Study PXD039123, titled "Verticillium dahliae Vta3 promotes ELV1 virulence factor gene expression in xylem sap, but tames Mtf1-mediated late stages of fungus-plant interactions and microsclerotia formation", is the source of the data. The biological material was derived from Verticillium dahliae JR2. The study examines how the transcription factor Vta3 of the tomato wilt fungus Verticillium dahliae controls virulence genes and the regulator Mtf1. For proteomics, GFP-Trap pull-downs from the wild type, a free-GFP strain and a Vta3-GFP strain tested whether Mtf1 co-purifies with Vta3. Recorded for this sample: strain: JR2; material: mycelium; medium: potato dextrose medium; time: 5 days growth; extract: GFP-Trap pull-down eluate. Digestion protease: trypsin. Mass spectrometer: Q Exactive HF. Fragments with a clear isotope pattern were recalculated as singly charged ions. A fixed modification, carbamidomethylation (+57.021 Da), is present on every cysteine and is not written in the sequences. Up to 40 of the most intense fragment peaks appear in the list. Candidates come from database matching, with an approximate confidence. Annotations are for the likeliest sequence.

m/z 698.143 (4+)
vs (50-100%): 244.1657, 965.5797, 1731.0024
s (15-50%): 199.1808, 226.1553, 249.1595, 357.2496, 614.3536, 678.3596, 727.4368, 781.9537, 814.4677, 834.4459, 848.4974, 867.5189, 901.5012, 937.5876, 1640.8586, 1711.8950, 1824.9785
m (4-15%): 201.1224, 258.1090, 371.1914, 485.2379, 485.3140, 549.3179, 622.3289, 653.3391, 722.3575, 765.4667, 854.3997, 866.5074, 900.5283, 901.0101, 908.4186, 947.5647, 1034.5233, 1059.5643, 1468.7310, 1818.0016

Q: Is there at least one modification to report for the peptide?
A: No modification to report.

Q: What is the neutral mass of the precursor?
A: (m/z − 1.00728) × 4 = 2788.543 Da.

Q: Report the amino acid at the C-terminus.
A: It is lysine (K).

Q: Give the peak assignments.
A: 199.1808 is a2+, 201.1224 is int(VT), 226.1553 is y2-H2O+, 244.1657 is y2+, 258.1090 is int(EQ), 357.2496 is y3+, 371.1914 is int(LEQ), 485.3140 is y4+, 614.3536 is y5+, 727.4368 is y6+, 765.4667 is b7+, 781.9537 is b15++, 814.4677 is y7+, 848.4974 is b8-H2O+, 866.5074 is b8+, 901.0101 is b18-NH3++, 901.5012 is y8+, 937.5876 is a9+, 947.5647 is b9-H2O+, 965.5797 is b9+, 1059.5643 is y10+, 1640.8586 is y16+, 1711.8950 is y17+, 1731.0024 is b17+, 1818.0016 is b18+, 1824.9785 is y18+

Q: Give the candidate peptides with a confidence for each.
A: LLERPGVTVIAAARDPASASSLEQLPK
Match probability: 0.99